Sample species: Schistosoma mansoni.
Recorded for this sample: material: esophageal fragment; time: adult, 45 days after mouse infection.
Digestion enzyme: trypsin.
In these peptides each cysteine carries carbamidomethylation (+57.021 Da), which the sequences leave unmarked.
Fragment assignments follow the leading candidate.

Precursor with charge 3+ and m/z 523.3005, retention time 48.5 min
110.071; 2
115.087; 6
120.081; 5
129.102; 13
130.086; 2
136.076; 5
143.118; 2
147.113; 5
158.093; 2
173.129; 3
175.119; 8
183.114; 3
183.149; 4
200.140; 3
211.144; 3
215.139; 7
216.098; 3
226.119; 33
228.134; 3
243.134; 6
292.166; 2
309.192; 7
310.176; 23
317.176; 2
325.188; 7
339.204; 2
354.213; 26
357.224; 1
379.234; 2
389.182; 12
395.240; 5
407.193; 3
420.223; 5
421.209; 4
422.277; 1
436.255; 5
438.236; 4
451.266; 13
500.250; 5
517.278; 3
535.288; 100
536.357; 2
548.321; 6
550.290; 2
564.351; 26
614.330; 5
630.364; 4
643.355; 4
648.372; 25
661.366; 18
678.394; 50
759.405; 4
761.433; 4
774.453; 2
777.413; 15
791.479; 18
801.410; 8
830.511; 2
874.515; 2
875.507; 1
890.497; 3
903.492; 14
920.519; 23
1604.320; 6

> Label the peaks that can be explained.
y1 147.113 | y2 310.176 | y3 438.236 | y4 535.288 | y5 648.372 | y6 777.413 | y7 890.497 | y11^2 643.355 | b4 354.213 | b5 451.266 | b6 564.351 | b7 678.394 | b8 791.479 | b9 920.519 | y1-18 129.102 | y1-17 130.086 | y2-18 292.166 | y3-18 420.223 | y3-17 421.209 | y4-18 517.278 | y6-18 759.405 | b7-17 661.366 | b8-17 774.453 | b9-17 903.492 | a6 536.357 | int. PL-28 183.149 | int. LN-28 200.140 | int. PL 211.144 | int. LE-28 215.139 | int. PQ 226.119 | int. LN 228.134 | int. LE 243.134 | int. PLN 325.188 | int. IPQ 339.204 | int. PAPL 379.234 | int. PQY 389.182 | Y immonium 136.076

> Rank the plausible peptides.
  KGPAPLNLEIPQYK | almost certain, 99%